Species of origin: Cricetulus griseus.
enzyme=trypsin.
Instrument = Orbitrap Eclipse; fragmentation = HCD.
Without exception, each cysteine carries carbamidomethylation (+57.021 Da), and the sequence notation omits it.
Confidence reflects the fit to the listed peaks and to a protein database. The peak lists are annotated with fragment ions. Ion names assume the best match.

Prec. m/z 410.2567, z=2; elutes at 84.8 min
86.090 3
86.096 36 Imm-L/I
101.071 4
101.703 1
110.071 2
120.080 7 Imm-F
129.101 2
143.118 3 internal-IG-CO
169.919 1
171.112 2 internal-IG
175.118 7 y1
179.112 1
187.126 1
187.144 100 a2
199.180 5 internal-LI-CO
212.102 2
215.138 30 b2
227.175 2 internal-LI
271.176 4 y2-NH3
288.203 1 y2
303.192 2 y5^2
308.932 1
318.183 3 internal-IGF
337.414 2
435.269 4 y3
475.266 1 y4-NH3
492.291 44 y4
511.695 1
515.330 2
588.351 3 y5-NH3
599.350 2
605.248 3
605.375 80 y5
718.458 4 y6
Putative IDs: {"TLIGFLR": "confident, 99%"}
PTMs: none | Calculated monoisotopic mass: 818.5014 Da | Mass error: -3.1 ppm | Explained intensity: 92% | Backbone bonds with an ion: 6 of 6 | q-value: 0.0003 | Taxon: Cricetulus griseus | Neutral mass: 818.499 Da